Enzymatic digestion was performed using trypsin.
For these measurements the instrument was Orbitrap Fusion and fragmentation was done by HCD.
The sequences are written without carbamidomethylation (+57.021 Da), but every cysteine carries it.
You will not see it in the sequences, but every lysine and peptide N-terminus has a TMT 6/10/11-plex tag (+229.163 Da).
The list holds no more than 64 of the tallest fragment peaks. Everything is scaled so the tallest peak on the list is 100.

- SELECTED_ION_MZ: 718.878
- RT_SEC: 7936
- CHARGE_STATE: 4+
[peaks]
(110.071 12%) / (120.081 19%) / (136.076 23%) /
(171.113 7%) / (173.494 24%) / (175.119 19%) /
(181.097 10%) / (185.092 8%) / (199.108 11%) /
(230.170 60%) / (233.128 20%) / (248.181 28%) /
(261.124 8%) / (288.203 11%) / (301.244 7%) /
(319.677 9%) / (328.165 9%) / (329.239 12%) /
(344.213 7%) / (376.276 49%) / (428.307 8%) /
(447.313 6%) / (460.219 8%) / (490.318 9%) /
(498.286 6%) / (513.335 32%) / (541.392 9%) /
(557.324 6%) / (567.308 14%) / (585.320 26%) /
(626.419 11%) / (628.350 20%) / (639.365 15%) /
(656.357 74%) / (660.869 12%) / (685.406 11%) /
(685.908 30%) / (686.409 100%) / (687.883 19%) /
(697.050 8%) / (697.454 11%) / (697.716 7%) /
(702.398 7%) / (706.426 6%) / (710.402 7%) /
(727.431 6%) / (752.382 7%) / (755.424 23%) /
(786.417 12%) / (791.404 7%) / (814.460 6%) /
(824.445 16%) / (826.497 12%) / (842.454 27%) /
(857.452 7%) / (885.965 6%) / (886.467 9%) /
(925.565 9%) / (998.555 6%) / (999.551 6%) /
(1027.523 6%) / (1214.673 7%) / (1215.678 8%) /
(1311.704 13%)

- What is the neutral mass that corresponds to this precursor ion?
  Result 2871.483 Da; calc: (m/z − 1.00728) × 4.

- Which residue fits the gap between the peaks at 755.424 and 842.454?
  The step is 87.030; serine (S) has residue mass 87.032 and matches it.

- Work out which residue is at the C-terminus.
  Lysine (K).

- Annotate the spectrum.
  376.276 -> y1+, 513.335 -> y2+, 626.419 -> y3+, 697.454 -> y4+, 826.497 -> y5+, 925.565 -> y6+, 1311.704 -> y10+, 885.965 -> y14++, 344.213 -> b2+, 498.286 -> b4+, 585.320 -> b5+, 656.357 -> b6+, 755.424 -> b7+, 842.454 -> b8+, 567.308 -> b5-H2O+, 824.445 -> b8-H2O+, 557.324 -> a5+, 727.431 -> a7+, 814.460 -> a8+, 460.219 -> internal PTFN, 110.071 -> immonium H, 120.081 -> immonium F, 136.076 -> immonium Y, 230.170 -> intact tag, 886.467 -> y14++ isotope

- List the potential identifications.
  GGPGSAVSPYPTFNPSSDVEALHK (prob. 99%)

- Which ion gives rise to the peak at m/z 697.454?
  The peak at m/z 697.454 is y4+: the last 4 residues (ALHK), charge 1+.

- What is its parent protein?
  Annexin (A0A8D0RRW8), residues 43 to 66; the same sequence is also encoded elsewhere (other genes: 5).